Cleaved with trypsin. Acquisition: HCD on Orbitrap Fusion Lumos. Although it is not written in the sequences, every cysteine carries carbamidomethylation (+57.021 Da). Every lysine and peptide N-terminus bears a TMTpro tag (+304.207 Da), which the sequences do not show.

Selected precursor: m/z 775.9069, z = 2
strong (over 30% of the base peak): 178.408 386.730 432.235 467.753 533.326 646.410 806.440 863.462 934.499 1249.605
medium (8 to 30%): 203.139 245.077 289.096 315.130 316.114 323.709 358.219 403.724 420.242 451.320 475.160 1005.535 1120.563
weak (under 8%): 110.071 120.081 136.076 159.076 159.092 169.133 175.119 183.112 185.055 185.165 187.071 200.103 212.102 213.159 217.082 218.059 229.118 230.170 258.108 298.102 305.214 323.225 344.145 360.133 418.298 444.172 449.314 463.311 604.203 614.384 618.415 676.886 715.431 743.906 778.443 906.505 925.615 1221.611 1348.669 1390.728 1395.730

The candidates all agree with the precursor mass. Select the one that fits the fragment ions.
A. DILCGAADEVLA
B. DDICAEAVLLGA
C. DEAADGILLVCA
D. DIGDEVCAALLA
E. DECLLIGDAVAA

A
Matches among the b and y ions: 11 for A, 1 for B, 1 for C, 4 for D and 2 for E.

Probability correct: 99%
Peak identities:
646.41	b3
806.44	b4
934.50	b6
1249.61	b9
863.46	b5
533.33	b2
1005.54	b7
1120.56	b8
420.24	b1
315.13	int GAAD
316.11	int ADE
289.10	int CGA
203.14	y2
906.51	a6
778.44	a4
258.11	int AAD
305.21	intact tag
1348.67	b10
1221.61	a9
200.10	int GAA
344.15	int DEV
360.13	int CGAA
298.10	int ADE-H2O
618.42	a3